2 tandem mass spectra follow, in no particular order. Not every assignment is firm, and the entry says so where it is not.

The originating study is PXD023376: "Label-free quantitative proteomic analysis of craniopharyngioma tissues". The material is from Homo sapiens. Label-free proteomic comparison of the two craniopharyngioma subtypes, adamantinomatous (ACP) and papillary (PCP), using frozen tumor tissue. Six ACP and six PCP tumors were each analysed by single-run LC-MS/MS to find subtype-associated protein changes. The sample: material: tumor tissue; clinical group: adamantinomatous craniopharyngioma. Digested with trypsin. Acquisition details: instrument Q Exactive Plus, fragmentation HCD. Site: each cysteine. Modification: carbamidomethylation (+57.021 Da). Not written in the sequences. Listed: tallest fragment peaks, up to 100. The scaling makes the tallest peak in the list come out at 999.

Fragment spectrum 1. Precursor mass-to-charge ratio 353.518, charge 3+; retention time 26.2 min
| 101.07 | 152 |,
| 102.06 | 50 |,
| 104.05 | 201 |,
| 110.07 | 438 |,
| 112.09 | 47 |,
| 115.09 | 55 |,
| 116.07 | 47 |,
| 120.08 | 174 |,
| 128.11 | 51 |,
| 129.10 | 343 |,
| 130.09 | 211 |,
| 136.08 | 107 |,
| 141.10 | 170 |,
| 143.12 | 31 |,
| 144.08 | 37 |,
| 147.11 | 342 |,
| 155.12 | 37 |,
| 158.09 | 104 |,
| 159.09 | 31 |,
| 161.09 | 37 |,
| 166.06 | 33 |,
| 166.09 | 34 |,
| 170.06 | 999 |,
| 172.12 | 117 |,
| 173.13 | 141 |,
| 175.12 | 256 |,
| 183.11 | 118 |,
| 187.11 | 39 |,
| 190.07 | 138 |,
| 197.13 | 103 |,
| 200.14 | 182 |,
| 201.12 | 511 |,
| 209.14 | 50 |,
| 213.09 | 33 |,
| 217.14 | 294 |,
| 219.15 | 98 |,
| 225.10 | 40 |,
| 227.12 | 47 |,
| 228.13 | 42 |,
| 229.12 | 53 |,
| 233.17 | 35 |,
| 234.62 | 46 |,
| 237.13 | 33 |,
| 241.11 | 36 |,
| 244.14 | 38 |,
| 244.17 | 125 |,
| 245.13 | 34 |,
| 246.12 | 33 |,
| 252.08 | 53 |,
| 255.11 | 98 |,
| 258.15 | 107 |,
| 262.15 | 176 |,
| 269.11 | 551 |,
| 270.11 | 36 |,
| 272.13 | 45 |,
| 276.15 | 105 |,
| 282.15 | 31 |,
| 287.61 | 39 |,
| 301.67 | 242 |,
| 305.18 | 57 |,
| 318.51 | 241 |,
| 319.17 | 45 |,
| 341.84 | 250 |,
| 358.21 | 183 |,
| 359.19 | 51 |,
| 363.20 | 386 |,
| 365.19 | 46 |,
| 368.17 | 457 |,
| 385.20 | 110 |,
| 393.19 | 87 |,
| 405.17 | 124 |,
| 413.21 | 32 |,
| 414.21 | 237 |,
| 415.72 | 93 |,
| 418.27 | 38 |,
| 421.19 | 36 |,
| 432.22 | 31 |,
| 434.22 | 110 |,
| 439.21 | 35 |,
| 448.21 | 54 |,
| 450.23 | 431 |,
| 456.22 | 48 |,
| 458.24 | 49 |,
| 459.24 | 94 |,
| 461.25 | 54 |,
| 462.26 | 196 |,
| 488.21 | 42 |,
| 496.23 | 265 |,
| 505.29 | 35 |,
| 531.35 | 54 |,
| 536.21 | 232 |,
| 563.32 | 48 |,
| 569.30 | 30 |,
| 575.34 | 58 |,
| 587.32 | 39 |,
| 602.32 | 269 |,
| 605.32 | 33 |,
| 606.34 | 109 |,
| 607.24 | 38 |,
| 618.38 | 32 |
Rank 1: MHVQLSTSR - 0.99
Fragment matches: 269.11 [b2], 368.17 [b3], 110.07 [immonium H], 450.23 [y4], 363.20 [y3], 496.23 [b4], 175.12 [y1], 104.05 [immonium M], 262.15 [y2], 101.07 [immonium Q], 158.09 [y1-NH3], 563.32 [y5], 112.09 [immonium R-NH3], 365.19 [int. HVQ], 244.14 [y2-H2O], 241.11 [a2], 245.13 [y2-NH3], 432.22 [y4-H2O]

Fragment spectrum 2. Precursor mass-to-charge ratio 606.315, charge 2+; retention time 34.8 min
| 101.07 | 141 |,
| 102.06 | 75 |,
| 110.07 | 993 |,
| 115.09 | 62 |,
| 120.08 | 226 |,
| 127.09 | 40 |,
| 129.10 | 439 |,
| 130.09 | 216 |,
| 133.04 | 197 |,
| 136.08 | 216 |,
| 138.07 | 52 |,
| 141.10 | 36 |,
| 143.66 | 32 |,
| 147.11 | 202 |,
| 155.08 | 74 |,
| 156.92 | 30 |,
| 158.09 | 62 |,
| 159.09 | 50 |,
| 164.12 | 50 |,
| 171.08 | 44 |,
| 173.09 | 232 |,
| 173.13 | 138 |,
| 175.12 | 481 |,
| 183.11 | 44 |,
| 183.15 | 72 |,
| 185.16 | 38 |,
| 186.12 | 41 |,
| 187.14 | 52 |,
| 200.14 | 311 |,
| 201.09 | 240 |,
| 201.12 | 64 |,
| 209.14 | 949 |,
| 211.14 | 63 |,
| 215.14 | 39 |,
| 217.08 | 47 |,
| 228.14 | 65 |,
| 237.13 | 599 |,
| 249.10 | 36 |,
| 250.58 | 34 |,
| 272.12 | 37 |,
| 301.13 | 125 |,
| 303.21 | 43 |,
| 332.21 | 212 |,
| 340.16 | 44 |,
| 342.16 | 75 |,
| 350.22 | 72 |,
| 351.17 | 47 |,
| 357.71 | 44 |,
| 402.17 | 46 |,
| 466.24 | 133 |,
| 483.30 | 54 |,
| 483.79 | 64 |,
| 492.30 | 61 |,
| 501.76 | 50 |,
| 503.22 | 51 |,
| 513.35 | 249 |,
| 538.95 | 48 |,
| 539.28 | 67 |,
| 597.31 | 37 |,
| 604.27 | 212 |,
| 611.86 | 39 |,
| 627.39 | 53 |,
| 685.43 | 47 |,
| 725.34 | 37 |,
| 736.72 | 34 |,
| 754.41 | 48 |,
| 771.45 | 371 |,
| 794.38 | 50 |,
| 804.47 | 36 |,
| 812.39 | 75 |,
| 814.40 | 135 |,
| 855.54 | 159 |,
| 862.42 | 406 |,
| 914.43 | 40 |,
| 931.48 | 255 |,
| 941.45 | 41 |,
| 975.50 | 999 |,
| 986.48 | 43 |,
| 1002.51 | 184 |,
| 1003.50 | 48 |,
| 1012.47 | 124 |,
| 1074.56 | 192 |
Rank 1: HVIGLQMGSNR - 0.30
Fragment matches: 975.50 [y9], 110.07 [immonium H], 209.14 [a2], 237.13 [b2], 175.12 [y1], 862.42 [y8], 332.21 [b3-H2O], 1074.56 [y10], 101.07 [immonium Q], 350.22 [b3], 158.09 [y1-NH3], 597.31 [precursor-H2O^2+]
Further peaks fit a co-eluting peptide: AEAESWYQTK, 2+, precursor 606.78. Ions: 147.11 [y1], 201.09 [b2], 272.12 [b3], 539.28 [y4], 812.39 [y6], 1012.47 [y8]